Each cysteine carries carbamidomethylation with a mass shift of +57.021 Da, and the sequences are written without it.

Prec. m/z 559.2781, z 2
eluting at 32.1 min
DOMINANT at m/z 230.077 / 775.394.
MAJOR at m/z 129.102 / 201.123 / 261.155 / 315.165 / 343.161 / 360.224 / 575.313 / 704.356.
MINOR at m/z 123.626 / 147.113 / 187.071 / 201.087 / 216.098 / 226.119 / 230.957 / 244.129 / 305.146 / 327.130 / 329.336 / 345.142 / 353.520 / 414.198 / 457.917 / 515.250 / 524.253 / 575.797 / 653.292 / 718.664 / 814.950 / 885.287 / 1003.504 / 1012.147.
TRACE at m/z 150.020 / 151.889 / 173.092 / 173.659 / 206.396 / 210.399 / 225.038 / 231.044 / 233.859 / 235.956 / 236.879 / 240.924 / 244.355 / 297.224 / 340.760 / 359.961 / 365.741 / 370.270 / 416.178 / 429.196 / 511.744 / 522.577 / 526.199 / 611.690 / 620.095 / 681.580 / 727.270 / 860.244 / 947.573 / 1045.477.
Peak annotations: y1 at 147.11, y2 at 261.16, y3 at 360.22, y5 at 575.31, y6 at 704.36, y7 at 775.39, y9 at 1003.50, b2 at 230.08, b3 at 343.16, b4 at 414.20, y1-H2O at 129.10, y2-NH3 at 244.13, a3 at 315.17, internal AE-CO at 173.09, internal AE at 201.09, internal SQ at 216.10, internal ESQ-H2O at 327.13, internal ESQ at 345.14, internal AESQ at 416.18, internal DIAE at 429.20
Shortlist:
- [+43.0058]-ADIAESQVNK: 99%
Theoretical neutral mass: 1116.5411 Da
Error: +0.5 ppm
Bond coverage: 8 of 9
Neutral mass: 1116.542 Da
Stretches of unproven order: S6-Q7

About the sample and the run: The sample under study is from Homo sapiens. Experimental condition: clinical group: histologically normal; time: adult; material: heart; extract: basic reversed-phase peptide fractionation; method: basic reversed-phase fractionation, LTQ Orbitrap Elite; fraction: 14. The proteins underwent trypsin digestion. Peptides were fragmented with HCD.